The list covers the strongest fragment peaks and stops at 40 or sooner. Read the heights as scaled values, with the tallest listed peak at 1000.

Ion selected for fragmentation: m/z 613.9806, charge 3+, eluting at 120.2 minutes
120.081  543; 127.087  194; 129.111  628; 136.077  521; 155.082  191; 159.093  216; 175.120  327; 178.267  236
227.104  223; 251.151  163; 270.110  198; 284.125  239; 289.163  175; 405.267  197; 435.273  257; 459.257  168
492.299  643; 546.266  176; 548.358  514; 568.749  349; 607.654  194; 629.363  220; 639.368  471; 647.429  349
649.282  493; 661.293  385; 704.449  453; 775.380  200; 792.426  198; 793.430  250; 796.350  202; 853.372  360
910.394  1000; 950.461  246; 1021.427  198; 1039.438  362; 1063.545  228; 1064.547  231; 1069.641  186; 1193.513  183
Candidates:
* HLALLVGPEGGFSEEER, probability 99%
Modified residues: none
Elemental formula: C81H126N22O27
Precursor error: +2.0 ppm
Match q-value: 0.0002
Source protein: Ribosomal RNA small subunit methyltransferase E (RHE_CH00804, Q2KC21)
Protein positions: 189-205
Taxon: Rhizobium etli
Measured neutral mass: 1838.920 Da
Residues whose order the peaks leave open: H1-L2, A3-L4, S13-E16
Identified fragments: 175.120 y1, 649.282 y5, 796.350 y6, 853.372 y7, 910.394 y8, 1039.438 y9, 568.749 y10(2+), 1193.513 y11, 251.151 b2, 435.273 b4, 548.358 b5, 647.429 b6, 704.449 b7, 1021.427 y9-H2O, 127.087 int(GP-CO), 155.082 int(GP), 227.104 int(PE), 284.125 int(GPE), 120.081 immonium F

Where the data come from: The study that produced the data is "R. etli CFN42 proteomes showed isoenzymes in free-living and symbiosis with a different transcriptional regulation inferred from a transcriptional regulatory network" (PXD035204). Sample source (organism): Rhizobium etli CFN 42. The peptides come from proteins digested with trypsin. The instrument in this experiment was LTQ; ions were fragmented by HCD.